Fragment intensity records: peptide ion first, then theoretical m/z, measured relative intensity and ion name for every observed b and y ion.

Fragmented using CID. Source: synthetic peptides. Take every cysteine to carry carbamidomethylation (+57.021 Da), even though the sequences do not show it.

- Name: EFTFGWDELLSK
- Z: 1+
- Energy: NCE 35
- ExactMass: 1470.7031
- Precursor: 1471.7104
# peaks
1342.668 / 21 "y11"
1325.605 / 28 "b11"
1238.573 / 65 "b10"
1195.599 / 78 "y10"
1125.489 / 36 "b9"
1094.552 / 52 "y9"
1012.405 / 13 "b8"
947.483 / 44 "y8"
890.462 / 10 "y7"
883.362 / 23 "b7"
704.383 / 41 "y6"
589.356 / 100 "y5"
460.313 / 7 "y4"

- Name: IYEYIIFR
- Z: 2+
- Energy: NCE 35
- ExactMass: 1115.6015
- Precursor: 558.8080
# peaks
1003.525 / 11 "y7"
942.497 / 6 "b7"
840.461 / 100 "y6"
795.429 / 12 "b6"
711.419 / 40 "y5"
682.345 / 15 "b5"
569.261 / 6 "b4"
548.355 / 19 "y4"
502.266 / 16 "y7++"
435.271 / 28 "y3"
420.734 / 2 "y6++"
406.197 / 18 "b3"
322.187 / 19 "y2"
277.155 / 40 "b2"
175.119 / 9 "y1"

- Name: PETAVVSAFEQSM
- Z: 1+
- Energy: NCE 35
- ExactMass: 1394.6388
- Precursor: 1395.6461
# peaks
1298.593 / 1 "y12"
1246.595 / 91 "b12"
1169.551 / 5 "y11"
1159.563 / 100 "b11"
1068.503 / 3 "y10"
1031.504 / 63 "b10"
997.466 / 9 "y9"
902.462 / 42 "b9"
898.398 / 28 "y8"
799.329 / 21 "y7"
755.393 / 24 "b8"
712.297 / 3 "y6"
684.356 / 21 "b7"
641.260 / 6 "y5"
597.324 / 47 "b6"
498.256 / 23 "b5"
494.192 / 2 "y4"
399.187 / 2 "b4"

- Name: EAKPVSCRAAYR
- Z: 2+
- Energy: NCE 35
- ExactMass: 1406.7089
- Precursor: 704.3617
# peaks
1233.604 / 21 "b11"
1079.542 / 5 "y9"
1070.541 / 2 "b10"
928.467 / 5 "b8"
883.420 / 2 "y7"
639.840 / 100 "y11++"
636.358 / 2 "y5"
617.306 / 2 "b11++"
604.322 / 10 "y10++"
540.274 / 17 "y9++"
480.257 / 12 "y4"
409.219 / 2 "y3"

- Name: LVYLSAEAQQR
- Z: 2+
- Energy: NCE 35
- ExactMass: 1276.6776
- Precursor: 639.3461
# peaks
1103.573 / 7 "b10"
1065.532 / 31 "y9"
975.515 / 11 "b9"
902.469 / 30 "y8"
847.456 / 20 "b8"
789.385 / 100 "y7"
776.419 / 21 "b7"
702.353 / 45 "y6"
647.376 / 5 "b6"
631.316 / 30 "y5"
582.804 / 2 "y10++"
576.339 / 16 "b5"
533.270 / 51 "y9++"
502.273 / 39 "y4"
489.307 / 20 "b4"
451.738 / 2 "y8++"
431.236 / 30 "y3"
395.196 / 1 "y7++"
376.223 / 30 "b3"
303.178 / 13 "y2"
213.160 / 7 "b2"

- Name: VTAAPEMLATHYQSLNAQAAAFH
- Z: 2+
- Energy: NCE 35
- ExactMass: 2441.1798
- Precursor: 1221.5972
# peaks
1997.975 / 11 "b19"
1926.938 / 15 "b18"
1873.901 / 4 "y17"
1798.879 / 18 "b17"
1742.861 / 10 "y16"
1727.842 / 17 "b16"
1629.777 / 31 "y15"
1613.799 / 18 "b15"
1558.740 / 39 "y14"
1500.715 / 9 "b14"
1457.692 / 47 "y13"
1413.683 / 39 "b13"
1320.633 / 44 "y12"
1285.625 / 28 "b12"
1172.063 / 3 "y22++"
1157.570 / 13 "y11"
1144.062 / 6 "b22++"
1122.561 / 30 "b11"
1121.539 / 21 "y21++"
1086.021 / 16 "y20++"
1070.528 / 5 "b21++"
1050.502 / 100 "y19++"
1035.010 / 7 "b20++"
1029.511 / 34 "y10"
1001.976 / 2 "y18++"
999.491 / 9 "b19++"
985.502 / 6 "b10"
963.973 / 4 "b18++"
942.479 / 14 "y9"
937.454 / 16 "y17++"
899.943 / 10 "b17++"
884.455 / 5 "b9"
871.934 / 2 "y16++"
864.425 / 5 "b16++"
829.395 / 30 "y8"
815.392 / 3 "y15++"
813.417 / 8 "b8"
750.861 / 1 "b14++"
729.350 / 3 "y13++"
715.352 / 14 "y7"
700.333 / 3 "b7"
644.315 / 6 "y6"
643.316 / 3 "b12++"
569.293 / 2 "b6"
516.257 / 14 "y5"
445.219 / 8 "y4"
374.182 / 7 "y3"

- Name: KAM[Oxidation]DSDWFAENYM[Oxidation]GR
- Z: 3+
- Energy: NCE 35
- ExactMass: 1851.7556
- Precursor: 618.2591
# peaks
1197.488 / 5 "b10"
1068.446 / 16 "b9"
1003.430 / 2 "y8"
997.408 / 42 "b8"
862.838 / 13 "y14++"
856.362 / 36 "y7"
850.340 / 44 "b7"
839.829 / 27 "b14++"
811.319 / 33 "b13++"
785.325 / 46 "y6"
753.801 / 1 "y12++"
737.801 / 32 "b12++"
696.288 / 2 "y11++"
664.261 / 6 "b6"
656.282 / 100 "y5"
652.772 / 2 "y10++"
599.248 / 46 "b10++"
595.258 / 6 "y9++"
549.234 / 1 "b5"
542.239 / 37 "y4"
534.726 / 73 "b9++"
502.219 / 11 "y8++"
499.208 / 31 "b8++"
462.202 / 4 "b4"
428.685 / 28 "y7++"
425.674 / 7 "b7++"
393.166 / 11 "y6++"
379.176 / 25 "y3"
347.175 / 3 "b3"
328.645 / 7 "y5++"
271.623 / 2 "y4++"
232.140 / 16 "y2"
200.139 / 1 "b2"
175.119 / 1 "y1"